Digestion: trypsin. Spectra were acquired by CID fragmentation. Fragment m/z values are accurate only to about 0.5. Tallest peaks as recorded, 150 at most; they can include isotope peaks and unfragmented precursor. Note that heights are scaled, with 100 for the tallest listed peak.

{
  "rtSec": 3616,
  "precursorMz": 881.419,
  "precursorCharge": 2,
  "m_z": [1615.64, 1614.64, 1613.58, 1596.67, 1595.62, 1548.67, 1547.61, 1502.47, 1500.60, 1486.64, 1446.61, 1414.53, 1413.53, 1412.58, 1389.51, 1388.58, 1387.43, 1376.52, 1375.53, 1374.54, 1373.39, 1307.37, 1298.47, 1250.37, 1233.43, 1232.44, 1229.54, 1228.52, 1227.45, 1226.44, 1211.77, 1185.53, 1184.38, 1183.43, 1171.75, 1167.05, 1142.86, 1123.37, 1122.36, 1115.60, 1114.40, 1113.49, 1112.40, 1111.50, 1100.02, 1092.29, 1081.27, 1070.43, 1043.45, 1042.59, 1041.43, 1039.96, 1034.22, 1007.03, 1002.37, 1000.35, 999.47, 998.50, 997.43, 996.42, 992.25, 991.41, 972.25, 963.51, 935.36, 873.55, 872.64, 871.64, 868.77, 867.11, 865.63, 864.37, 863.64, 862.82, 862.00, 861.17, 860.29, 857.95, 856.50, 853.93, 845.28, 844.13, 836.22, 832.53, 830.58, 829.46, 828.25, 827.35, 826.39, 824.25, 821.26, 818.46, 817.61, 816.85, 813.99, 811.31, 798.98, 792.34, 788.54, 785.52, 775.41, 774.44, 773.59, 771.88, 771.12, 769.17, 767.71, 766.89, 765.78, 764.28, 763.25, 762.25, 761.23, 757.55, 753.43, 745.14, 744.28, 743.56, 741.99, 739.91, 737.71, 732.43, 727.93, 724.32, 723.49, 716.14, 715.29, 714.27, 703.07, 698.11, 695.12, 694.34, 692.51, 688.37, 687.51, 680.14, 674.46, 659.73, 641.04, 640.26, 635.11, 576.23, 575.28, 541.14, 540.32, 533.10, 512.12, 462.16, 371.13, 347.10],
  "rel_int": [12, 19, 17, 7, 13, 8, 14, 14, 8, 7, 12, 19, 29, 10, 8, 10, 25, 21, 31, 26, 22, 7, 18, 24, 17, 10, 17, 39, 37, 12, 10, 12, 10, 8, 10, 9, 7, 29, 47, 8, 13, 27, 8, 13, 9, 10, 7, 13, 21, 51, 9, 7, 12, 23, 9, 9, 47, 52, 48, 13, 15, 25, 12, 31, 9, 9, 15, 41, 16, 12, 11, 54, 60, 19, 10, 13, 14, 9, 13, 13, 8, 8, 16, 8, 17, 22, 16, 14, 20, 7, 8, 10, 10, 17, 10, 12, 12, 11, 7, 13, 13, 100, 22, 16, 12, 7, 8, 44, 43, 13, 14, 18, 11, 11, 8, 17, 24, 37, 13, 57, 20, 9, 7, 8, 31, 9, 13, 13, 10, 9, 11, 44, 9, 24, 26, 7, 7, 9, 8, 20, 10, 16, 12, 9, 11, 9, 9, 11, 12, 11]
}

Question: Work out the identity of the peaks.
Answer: a3 347.10; b4 512.12; y5 635.11; b5 640.26; y11(2+) 694.34; b6-H2O 753.43; b6 771.12; y8 991.41; y8 iso1 992.25; b8 998.50; y9 1122.36; y9 iso1 1123.37; y10 1250.37; y11 1387.43; y11 iso1 1388.58; y12 1486.64; b12 1502.47; y13 1614.64

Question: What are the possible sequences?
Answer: FQVHQMLNEMDELK
Reliability: 99%
Other possibilities: nothing close

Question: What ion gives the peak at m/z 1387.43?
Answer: Peak m/z 1387.43 -> y11: the last 11 residues (HQMLNEMDELK), charge 1+.